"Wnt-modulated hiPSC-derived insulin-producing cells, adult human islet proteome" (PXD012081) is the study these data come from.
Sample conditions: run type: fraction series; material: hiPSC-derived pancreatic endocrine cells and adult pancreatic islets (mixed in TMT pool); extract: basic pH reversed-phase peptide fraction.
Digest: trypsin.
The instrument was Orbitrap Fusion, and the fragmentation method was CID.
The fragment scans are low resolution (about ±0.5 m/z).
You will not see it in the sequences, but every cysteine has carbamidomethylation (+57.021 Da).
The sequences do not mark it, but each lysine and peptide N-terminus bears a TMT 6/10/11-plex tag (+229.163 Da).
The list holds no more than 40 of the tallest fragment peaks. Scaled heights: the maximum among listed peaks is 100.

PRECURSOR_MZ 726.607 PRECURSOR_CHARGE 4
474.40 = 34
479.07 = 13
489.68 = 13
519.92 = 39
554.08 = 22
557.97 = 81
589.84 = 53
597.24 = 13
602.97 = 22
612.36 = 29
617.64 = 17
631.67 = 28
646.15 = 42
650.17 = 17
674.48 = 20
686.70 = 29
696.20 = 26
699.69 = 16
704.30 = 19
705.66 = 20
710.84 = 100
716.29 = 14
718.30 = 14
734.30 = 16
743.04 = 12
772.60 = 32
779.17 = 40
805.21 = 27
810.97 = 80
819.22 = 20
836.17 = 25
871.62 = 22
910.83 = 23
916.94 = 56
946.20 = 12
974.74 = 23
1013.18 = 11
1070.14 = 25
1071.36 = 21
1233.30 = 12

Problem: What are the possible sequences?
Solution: CTKEEAIEHNYGGHDDDLSVR [0.99]

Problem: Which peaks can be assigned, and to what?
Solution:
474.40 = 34 [y4]
479.07 = 13 [?]
489.68 = 13 [?]
519.92 = 39 [?]
554.08 = 22 [?]
557.97 = 81 [b10^3]
589.84 = 53 [?]
597.24 = 13 [?]
602.97 = 22 [?]
612.36 = 29 [?]
617.64 = 17 [y11^2]
631.67 = 28 [?]
646.15 = 42 [b7^2]
650.17 = 17 [b13^3]
674.48 = 20 [y12^2]
686.70 = 29 [?]
696.20 = 26 [?]
699.69 = 16 [?]
704.30 = 19 [y6]
705.66 = 20 [?]
710.84 = 100 [b8^2]
716.29 = 14 [?]
718.30 = 14 [?]
734.30 = 16 [?]
743.04 = 12 [y13^2]
772.60 = 32 [b16^3]
779.17 = 40 [b9^2]
805.21 = 27 [?]
810.97 = 80 [b17^3]
819.22 = 20 [y7]
836.17 = 25 [b10^2]
871.62 = 22 [?]
910.83 = 23 [?]
916.94 = 56 [?]
946.20 = 12 [b12^2]
974.74 = 23 [b13^2]
1013.18 = 11 [y9]
1070.14 = 25 [?]
1071.36 = 21 [?]
1233.30 = 12 [y11]